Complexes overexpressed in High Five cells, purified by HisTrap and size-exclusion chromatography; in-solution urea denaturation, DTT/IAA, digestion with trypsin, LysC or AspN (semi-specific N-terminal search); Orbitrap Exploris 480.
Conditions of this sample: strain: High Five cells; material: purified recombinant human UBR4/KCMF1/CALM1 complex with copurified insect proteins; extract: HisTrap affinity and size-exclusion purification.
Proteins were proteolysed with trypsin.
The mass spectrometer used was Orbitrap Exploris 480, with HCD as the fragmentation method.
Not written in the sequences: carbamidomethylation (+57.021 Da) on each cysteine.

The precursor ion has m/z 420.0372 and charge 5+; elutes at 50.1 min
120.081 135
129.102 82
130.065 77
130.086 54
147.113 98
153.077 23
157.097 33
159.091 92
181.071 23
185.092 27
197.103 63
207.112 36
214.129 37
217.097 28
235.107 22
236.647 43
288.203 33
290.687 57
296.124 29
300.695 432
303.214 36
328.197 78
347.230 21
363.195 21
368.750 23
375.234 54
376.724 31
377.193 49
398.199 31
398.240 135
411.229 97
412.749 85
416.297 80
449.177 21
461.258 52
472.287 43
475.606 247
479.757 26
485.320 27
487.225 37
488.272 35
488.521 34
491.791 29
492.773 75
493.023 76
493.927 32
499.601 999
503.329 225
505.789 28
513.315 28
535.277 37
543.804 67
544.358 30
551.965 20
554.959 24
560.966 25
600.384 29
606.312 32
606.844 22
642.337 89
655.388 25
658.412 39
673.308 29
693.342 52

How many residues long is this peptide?
17 residues long.

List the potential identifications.
GRPIRIMWSQRDPSLRK, 99%

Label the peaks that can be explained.
y1 +K (147.11) | y2 +R (303.21) | y3 +L (416.30) | y4 +S (503.33) | y5 +P (600.38) | y5(2+) (300.70) | y9(2+) (543.80) | b2 +GR (214.13) | b5(2+) +PIR (290.69) | b6(2+) +I (347.23) | b7(2+) +M (412.75) | b8(2+) +W (505.79) | b11(3+) +SQR (461.26) | b12(3+) +D (499.60) | b14(3+) +PS (560.97) | y1-18 (129.10) | y1-17 (130.09) | y4-18 (485.32) | b2-17 (197.10) | int. PS-28 (157.10) | int. PS (185.09) | int. SQRD (487.23) | imm W (159.09)

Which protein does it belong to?
Polyadenylate-binding protein (LOC113496349, A0A7E5VT50), residues 79 to 95.

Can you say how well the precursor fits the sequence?
Referenced to the computed m/z of 420.0390, the error is -4.2 ppm.